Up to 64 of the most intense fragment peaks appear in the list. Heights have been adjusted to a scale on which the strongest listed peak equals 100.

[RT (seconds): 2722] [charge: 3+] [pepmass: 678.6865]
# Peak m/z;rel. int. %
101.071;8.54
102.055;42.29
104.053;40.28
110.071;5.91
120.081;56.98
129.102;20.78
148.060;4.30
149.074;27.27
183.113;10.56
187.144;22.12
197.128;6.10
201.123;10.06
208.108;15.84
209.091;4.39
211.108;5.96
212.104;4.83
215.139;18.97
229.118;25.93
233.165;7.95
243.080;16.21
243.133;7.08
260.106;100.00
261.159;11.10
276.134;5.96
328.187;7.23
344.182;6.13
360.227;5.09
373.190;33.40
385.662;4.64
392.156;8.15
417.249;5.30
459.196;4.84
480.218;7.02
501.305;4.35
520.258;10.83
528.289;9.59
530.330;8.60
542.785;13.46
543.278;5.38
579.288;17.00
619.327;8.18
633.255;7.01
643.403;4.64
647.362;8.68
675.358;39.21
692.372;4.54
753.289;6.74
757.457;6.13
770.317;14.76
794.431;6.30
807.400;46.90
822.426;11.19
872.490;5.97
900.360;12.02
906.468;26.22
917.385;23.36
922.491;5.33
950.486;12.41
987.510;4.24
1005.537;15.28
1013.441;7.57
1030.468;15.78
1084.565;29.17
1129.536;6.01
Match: RGLSGGFFQPDDNLLRLE
Confidence: 0.99
PTMs: none
Mass error: +2.3 ppm
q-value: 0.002
Neutral mass: 2033.038 Da
Residues the ladder does not order: R1-G6, N13-L14, R16-L17
Fragment assignments: Q immonium (101.071); E immonium (102.055); F immonium (120.081); y1 (148.060); y2-H2O (243.133); int(FQP) (373.190); y3 (417.249); int(FFQP) (520.258); b6 (528.289); y4 (530.330); y9++ (542.785); a7 (647.362); b7 (675.358); y6 (757.457); a8 (794.431); b8 (822.426); y7 (872.490); a9 (922.491); b9 (950.486); y8 (987.510); y9 (1084.565)

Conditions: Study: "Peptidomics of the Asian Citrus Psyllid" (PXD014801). Source species: Diaphorina citri. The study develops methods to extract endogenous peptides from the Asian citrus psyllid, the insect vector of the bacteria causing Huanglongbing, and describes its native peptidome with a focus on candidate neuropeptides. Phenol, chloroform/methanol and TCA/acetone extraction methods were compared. Digestion: none; peptides measured without protease treatment. Data were collected on Orbitrap Fusion Lumos.